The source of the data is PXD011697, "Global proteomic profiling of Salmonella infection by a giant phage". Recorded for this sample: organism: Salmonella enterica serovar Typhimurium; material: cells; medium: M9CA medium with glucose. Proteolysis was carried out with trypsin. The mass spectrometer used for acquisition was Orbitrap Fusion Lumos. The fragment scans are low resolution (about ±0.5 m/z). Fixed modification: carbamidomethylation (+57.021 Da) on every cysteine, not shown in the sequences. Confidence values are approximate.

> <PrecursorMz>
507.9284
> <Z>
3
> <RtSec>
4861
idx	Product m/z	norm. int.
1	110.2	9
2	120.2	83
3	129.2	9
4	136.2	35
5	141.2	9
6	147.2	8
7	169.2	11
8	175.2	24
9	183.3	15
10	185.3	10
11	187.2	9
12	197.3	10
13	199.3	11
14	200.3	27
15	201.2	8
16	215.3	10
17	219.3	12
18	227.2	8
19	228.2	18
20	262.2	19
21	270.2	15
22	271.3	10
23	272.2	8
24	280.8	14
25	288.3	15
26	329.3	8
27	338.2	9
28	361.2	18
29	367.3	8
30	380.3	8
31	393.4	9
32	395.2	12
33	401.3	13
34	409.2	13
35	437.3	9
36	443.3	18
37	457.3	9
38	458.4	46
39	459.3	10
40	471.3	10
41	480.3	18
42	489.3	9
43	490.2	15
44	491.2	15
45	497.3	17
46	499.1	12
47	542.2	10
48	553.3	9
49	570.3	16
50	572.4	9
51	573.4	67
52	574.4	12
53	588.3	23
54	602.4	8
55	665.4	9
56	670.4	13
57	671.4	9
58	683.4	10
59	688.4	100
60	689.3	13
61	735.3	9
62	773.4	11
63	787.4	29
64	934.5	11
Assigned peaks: {"175.2": "y1", "288.3": "y2", "401.3": "y3", "458.4": "y4", "573.4": "y5", "688.4": "y6", "787.4": "y7", "934.5": "y8", "228.2": "b2", "489.3": "b4", "588.3": "b5", "735.3": "b6", "270.2": "y2-H2O", "570.3": "b5-H2O", "200.3": "a2", "120.2": "imm. F", "459.3": "y4 isotope", "574.4": "y5 isotope", "689.3": "y6 isotope"}
Candidate: NLTCVFVDN(deam)GLLR, probability 0.98
Modified residues: deamidation on N9
Molecular formula: C66H108N18O21S
Precursor error: -1.5 ppm
Share of listed intensity explained: 51%
Bond coverage: 10 of 12
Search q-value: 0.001
Precursor neutral mass: 1520.763 Da
Order not fixed by the main ion series: N1-L2, T3-C4